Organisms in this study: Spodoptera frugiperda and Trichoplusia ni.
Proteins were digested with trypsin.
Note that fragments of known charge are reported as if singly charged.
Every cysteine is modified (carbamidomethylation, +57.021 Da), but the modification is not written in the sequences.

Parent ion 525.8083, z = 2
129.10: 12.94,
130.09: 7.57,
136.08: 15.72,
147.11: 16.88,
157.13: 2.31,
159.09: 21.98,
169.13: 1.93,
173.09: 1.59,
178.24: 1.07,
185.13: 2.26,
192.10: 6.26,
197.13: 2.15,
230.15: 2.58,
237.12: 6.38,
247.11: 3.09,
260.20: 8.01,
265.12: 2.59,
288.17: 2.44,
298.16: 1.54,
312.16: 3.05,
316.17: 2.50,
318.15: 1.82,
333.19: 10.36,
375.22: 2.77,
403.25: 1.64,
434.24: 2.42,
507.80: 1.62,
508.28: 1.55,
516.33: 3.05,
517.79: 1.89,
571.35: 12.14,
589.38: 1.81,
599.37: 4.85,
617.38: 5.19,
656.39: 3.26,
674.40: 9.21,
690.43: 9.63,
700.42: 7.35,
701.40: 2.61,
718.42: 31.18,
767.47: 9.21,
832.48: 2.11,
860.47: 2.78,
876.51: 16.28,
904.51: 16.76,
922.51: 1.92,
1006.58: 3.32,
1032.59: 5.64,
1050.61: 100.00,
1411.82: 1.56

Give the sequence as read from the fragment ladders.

The precursor has m/z 525.8083 and charge 2+, which gives a neutral mass of 1049.602 Da.

y ions, from the C-terminus, starting at water plus a proton (19.018):
y1 147.11: +128.09 = K
y2 333.19: +186.08 = W
y3 434.24: +101.05 = T
From the end of the y ladder to the whole peptide (MH+): 616.37 = a gap, not read here

Beginning at a proton (1.007), read the b ions from the N-terminus:
b(n) 403.25: +402.24 = a gap, not read here
b(n) 516.33: +113.08 = L/I
b(n) 617.38: +101.05 = T
b(n) 718.42: +101.04 = T
b(n) 904.51: +186.09 = W
Remainder from the last b ion to MH+ minus water: 128.09 = K

Putting the steps together: <402.24>LTTWK. This is not a full sequence. L is written for L/I.

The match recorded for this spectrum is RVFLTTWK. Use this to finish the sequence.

RVF accounts for the 402.24 gap (calc. 402.238).
Its calculated mass is 1049.602 Da, and the precursor gives 1049.602.

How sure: firm
Fragment ions: 129.10 -> y1-H2O, 130.09 -> y1-NH3, 147.11 -> y1, 159.09 -> imm. W, 316.17 -> y2-NH3, 333.19 -> y2, 403.25 -> b3, 434.24 -> y3, 516.33 -> b4, 589.38 -> a5, 599.37 -> b5-H2O, 617.38 -> b5, 690.43 -> a6, 700.42 -> b6-H2O, 701.40 -> b6-NH3, 718.42 -> b6, 876.51 -> a7, 904.51 -> b7, 1050.61 -> precursor